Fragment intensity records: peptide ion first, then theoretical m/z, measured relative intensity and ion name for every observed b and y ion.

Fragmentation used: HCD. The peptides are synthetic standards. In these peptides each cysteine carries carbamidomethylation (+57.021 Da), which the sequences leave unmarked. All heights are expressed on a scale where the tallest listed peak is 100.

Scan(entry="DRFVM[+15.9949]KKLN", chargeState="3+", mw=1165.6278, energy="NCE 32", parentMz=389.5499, mz=[133.061, 246.145, 272.135, 325.189, 374.240, 419.204, 461.252, 502.335, 517.794, 518.272, 649.370, 665.308, 793.403], intensity=[25, 10, 59, 3, 18, 100, 8, 18, 6, 50, 5, 5, 5], annotation=["y1", "y2", "b2", "y5(2+)", "y3", "b3", "b7(2+)", "y4", "b8(2+)", "b4", "y5", "b5", "b6"])

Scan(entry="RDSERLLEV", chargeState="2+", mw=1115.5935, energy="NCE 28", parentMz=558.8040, mz=[118.086, 247.129, 272.135, 322.659, 379.201, 435.743, 488.210, 500.265, 629.398, 845.473, 960.500], intensity=[9, 9, 30, 26, 8, 21, 16, 100, 12, 32, 25], annotation=["y1", "y2", "b2", "b5(2+)", "b6(2+)", "b7(2+)", "b4", "b8(2+)", "y5", "y7", "y8"])

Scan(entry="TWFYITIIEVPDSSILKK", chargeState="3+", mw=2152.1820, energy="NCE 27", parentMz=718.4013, mz=[147.113, 288.134, 435.203, 444.263, 721.927, 778.469, 860.001, 887.520, 933.535, 986.588, 1115.631, 1228.715], intensity=[16, 66, 18, 12, 20, 10, 21, 96, 100, 12, 22, 36], annotation=["y1", "b2", "b3", "y8(2+)", "y13(2+)", "y14(2+)", "y15(2+)", "y8", "y16(2+)", "y9", "y10", "y11"])

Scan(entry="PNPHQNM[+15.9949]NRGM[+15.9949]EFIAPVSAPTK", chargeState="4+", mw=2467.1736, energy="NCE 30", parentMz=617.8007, mz=[147.113, 212.103, 248.160, 345.213, 350.205, 385.724, 416.250, 446.215, 480.203, 503.282, 529.226, 574.273, 590.600, 602.351, 655.280, 699.404, 719.801, 753.033, 770.441, 793.335, 849.877, 883.525, 885.396], intensity=[9, 13, 2, 32, 64, 7, 6, 5, 22, 40, 19, 3, 2, 21, 3, 100, 50, 4, 28, 68, 29, 5, 23], annotation=["y1", "b2", "y2", "y3", "y7(2+)", "y8(2+)", "y4", "b4", "b12(3+)", "y5", "b13(3+)", "b5", "b15(3+)", "y6", "b11(2+)", "y7", "b12(2+)", "y20(3+)", "y8", "b13(2+)", "b14(2+)", "y9", "b15(2+)"])

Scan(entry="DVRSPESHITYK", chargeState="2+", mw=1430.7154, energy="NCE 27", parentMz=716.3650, mz=[147.113, 310.176, 411.224, 454.715, 511.257, 524.308, 561.781, 609.317, 643.312, 658.852, 661.367, 684.331, 908.422, 1021.506, 1122.554], intensity=[11, 15, 27, 12, 15, 7, 27, 9, 13, 100, 7, 16, 14, 16, 8], annotation=["y1", "y2", "y3", "b8(2+)", "b9(2+)", "y4", "b10(2+)", "y10(2+)", "b11(2+)", "y11(2+)", "y5", "b6", "b8", "b9", "b10"])

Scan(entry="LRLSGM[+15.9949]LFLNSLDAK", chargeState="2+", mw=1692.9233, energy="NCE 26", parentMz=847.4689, mz=[147.113, 218.150, 270.192, 333.177, 446.261, 533.293, 624.842, 647.336, 674.365, 738.898, 760.420, 774.416, 787.449, 907.488, 934.518, 1047.602, 1161.645, 1361.761, 1476.788, 1547.825], intensity=[31, 100, 3, 28, 4, 13, 13, 16, 4, 19, 16, 8, 13, 9, 16, 18, 13, 12, 36, 12], annotation=["y1", "y2", "b2", "y3", "y4", "y5", "b11(2+)", "y6", "b6", "b13(2+)", "y7", "b14(2+)", "b7", "y8", "b8", "b9", "b10", "b12", "b13", "b14"])

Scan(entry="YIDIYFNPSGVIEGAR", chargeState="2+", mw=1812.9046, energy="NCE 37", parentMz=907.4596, mz=[175.119, 246.156, 277.155, 303.178, 392.182, 432.220, 443.243, 505.266, 545.304, 644.373, 668.329, 701.394, 788.426, 885.479, 999.522, 1146.590, 1309.654, 1422.738, 1537.765], intensity=[25, 1, 33, 27, 100, 8, 2, 5, 9, 3, 2, 10, 10, 93, 43, 48, 38, 5, 10], annotation=["y1", "y2", "b2", "y3", "b3", "y4", "y9(2+)", "b4", "y5", "y6", "b5", "y7", "y8", "y9", "y10", "y11", "y12", "y13", "y14"])

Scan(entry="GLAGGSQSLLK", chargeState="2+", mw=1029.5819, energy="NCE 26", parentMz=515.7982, mz=[147.113, 171.113, 242.150, 260.197, 294.689, 299.171, 338.205, 356.193, 366.716, 373.281, 395.227, 430.745, 443.225, 460.313, 487.287, 571.283, 588.372, 658.315, 675.404, 732.425, 789.446, 860.484, 884.484], intensity=[11, 67, 27, 8, 1, 7, 1, 2, 3, 2, 5, 65, 1, 6, 3, 1, 6, 1, 10, 29, 92, 100, 2], annotation=["y1", "b2", "b3", "y2", "y5(2+)", "b4", "y6(2+)", "b5", "y7(2+)", "y3", "y8(2+)", "y9(2+)", "b6", "y4", "y10(2+)", "b7", "y5", "b8", "y6", "y7", "y8", "y9", "b10"])

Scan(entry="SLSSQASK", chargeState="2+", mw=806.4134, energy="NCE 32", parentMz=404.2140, mz=[147.113, 201.123, 234.145, 288.155, 305.182, 433.241, 520.273, 607.305, 720.389], intensity=[16, 21, 18, 1, 19, 5, 14, 100, 2], annotation=["y1", "b2", "y2", "b3", "y3", "y4", "y5", "y6", "y7"])

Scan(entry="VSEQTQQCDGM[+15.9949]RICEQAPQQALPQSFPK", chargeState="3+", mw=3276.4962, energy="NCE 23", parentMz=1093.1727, mz=[244.166, 391.234, 444.209, 478.266, 545.257, 620.838, 656.356, 673.315, 703.377, 816.461, 887.499, 919.877, 961.404, 983.906, 1015.557, 1019.425, 1101.543, 1159.057, 1196.010, 1231.528, 1239.072, 1240.668, 1288.070, 1303.101, 1311.706, 1417.655, 1549.673, 1728.837], intensity=[35, 8, 13, 12, 10, 73, 10, 10, 100, 26, 18, 8, 7, 9, 16, 25, 11, 9, 7, 15, 7, 95, 8, 8, 13, 6, 7, 6], annotation=["y2", "y3", "b4", "y4", "b5", "y11(2+)", "y12(2+)", "b6", "y6", "y7", "y8", "b15(2+)", "b8", "b16(2+)", "y9", "b17(2+)", "y19(2+)", "y20(2+)", "b20(2+)", "b21(2+)", "y21(2+)", "y11", "b22(2+)", "y22(2+)", "y12", "y24(2+)", "b13", "y15"])

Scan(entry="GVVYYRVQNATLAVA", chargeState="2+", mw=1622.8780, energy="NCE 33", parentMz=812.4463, mz=[157.097, 189.123, 256.166, 260.160, 419.229, 419.235, 540.285, 575.804, 582.292, 603.336, 626.328, 682.870, 738.393, 837.462, 965.520, 1079.563, 1150.600, 1251.648, 1364.732, 1368.727, 1435.769], intensity=[47, 64, 100, 9, 25, 25, 41, 50, 22, 10, 54, 9, 42, 25, 61, 31, 34, 82, 33, 12, 65], annotation=["b2", "y2", "b3", "y3", "b4", "b7(2+)", "b9(2+)", "b10(2+)", "b5", "y11(2+)", "b11(2+)", "b12(2+)", "b6", "b7", "b8", "b9", "b10", "b11", "b12", "y12", "b13"])

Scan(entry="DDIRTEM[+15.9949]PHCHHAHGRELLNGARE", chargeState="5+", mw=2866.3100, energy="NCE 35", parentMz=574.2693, mz=[148.060, 231.061, 301.151, 304.162, 365.672, 375.199, 417.890, 432.220, 439.190, 441.569, 487.255, 532.942, 539.561, 546.263, 557.802, 586.285, 601.294, 626.331, 631.971, 636.261, 661.850, 664.322, 704.790, 798.909, 877.372, 878.924, 901.474], intensity=[73, 12, 2, 3, 3, 6, 32, 34, 6, 20, 38, 8, 2, 37, 42, 23, 9, 100, 26, 5, 49, 36, 12, 10, 5, 13, 4], annotation=["y1", "b2", "b5(2+)", "y2", "b6(2+)", "y3", "y11(3+)", "y4", "b7(2+)", "y12(3+)", "y13(3+)", "y14(3+)", "b13(3+)", "y5", "y10(2+)", "y15(3+)", "b5", "y11(2+)", "y16(3+)", "b10(2+)", "y12(2+)", "y17(3+)", "b11(2+)", "y14(2+)", "b7", "y15(2+)", "y8"])